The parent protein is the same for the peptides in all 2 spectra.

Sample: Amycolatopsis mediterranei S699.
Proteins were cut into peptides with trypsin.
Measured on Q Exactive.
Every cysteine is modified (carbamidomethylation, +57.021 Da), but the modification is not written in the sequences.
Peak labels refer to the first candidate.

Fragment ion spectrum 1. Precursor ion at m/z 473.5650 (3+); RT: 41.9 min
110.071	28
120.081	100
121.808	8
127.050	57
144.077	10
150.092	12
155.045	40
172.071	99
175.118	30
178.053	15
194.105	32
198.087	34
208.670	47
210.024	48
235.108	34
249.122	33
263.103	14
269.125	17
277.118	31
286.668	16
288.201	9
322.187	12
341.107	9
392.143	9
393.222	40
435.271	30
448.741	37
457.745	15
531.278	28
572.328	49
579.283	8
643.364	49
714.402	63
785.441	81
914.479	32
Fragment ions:
y1 175.118
y2 288.201
y3 435.271
y4 572.328
y4++ 286.668
y5 643.364
y5++ 322.187
y6 714.402
y7 785.441
y7++ 393.222
y8 914.479
y8++ 457.745
y9++ 531.278
b2 172.071
y8-H2O++ 448.741
b2-NH3 155.045
b4-NH3 341.107
a2 144.077
int(DF-CO) 235.108
int(FE-CO) 249.122
int(DF) 263.103
int(FE) 277.118
int(DFE) 392.143
immonium H 110.071
immonium F 120.081
Sequences that fit:
1. GNADFEAAAHFIR, 99%

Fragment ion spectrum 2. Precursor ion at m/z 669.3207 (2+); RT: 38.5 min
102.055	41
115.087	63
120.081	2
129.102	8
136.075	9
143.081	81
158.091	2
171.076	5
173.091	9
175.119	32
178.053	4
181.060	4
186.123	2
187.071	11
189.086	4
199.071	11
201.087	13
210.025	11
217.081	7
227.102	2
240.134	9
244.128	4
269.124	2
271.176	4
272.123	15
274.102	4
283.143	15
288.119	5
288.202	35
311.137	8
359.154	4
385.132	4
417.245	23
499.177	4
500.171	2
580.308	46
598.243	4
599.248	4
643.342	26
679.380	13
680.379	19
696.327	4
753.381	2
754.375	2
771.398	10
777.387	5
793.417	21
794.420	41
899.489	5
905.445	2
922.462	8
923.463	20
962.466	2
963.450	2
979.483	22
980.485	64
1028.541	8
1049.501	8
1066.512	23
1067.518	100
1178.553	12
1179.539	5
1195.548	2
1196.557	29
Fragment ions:
y1 175.119
y2 288.202
y3 417.245
y4 580.308
y5 679.380
y6 793.417
y7 922.462
y8 979.483
y9 1066.512
y10 1195.548
b2 143.081
b3 272.123
b4 359.154
y1-NH3 158.091
y2-NH3 271.176
a2 115.087
a3 244.128
int(AE-CO) 173.091
int(GE) 187.071
int(ES-CO) 189.086
int(ES-H2O) 199.071
int(AE) 201.087
int(ES) 217.081
int(ESG) 274.102
int(AES) 288.119
immonium E 102.055
immonium Y 136.075
Sequences that fit:
1. AAESGENVYEIR, 99%

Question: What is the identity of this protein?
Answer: Catalase-peroxidase (katG, A0A9R0NXZ1).

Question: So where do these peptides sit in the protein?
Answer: GNADFEAAAHFIR (257-269), AAESGENVYEIR (686-697).

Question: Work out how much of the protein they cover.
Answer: The peptides cover 25 of the 757 residues, i.e. 3%.